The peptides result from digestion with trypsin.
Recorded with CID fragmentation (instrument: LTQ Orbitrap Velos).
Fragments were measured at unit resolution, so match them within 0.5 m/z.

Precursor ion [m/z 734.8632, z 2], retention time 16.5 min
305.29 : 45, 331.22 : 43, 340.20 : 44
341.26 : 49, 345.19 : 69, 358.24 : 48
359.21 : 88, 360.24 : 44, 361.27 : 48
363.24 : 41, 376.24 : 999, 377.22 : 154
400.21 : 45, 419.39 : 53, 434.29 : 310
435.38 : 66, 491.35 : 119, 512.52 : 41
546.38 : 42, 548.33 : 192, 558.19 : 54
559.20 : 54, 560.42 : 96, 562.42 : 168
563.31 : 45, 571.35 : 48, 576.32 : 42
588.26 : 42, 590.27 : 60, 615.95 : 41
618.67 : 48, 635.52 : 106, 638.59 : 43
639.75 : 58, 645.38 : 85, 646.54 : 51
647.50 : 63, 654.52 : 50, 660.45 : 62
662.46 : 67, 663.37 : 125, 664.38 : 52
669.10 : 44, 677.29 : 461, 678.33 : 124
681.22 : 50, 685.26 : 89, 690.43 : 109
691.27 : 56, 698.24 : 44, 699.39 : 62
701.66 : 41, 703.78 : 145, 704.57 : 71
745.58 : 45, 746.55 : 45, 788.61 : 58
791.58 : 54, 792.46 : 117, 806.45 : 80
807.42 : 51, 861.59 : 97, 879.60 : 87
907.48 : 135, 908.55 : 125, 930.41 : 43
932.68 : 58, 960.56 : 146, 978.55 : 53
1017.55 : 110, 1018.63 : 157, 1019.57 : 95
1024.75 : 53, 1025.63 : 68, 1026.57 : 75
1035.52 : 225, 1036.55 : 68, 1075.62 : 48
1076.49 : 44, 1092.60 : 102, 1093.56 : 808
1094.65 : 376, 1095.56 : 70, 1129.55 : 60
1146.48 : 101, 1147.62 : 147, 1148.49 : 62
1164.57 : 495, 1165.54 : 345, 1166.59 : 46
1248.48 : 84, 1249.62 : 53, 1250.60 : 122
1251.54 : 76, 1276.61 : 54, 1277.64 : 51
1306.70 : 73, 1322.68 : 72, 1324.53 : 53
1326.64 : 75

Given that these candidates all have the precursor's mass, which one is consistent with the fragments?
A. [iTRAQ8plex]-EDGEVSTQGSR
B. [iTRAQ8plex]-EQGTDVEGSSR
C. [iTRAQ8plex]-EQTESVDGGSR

Which one? C, [iTRAQ8plex]-EQTESVDGGSR. Per candidate, the matched b and y ions number 4 for A, 4 for B and 14 for C.

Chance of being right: 0.99
Fragment matches: y4 (376.24), y5 +D (491.35), y6 +V (590.27), y7 +S (677.29), y8 +E (806.45), y9 +T (907.48), y10 +Q (1035.52), b1 +[iTRAQ8plex]-E (434.29), b2 +Q (562.42), b3 +T (663.37), b4 +E (792.46), b5 +S (879.60), b6 +V (978.55), b7 +D (1093.56), y4-H2O (358.24), y4-NH3 (359.21), y10-H2O (1017.55), b3-H2O (645.38), b6-H2O (960.56), b7-H2O (1075.62), b10-H2O (1276.61), a3 (635.52), y4 isotope (377.22), b1 isotope (435.38), b2 isotope (563.31), b3 isotope (664.38), y7 isotope (678.33), y8 isotope (807.42), y10 isotope (1036.55), b7 isotope (1094.65)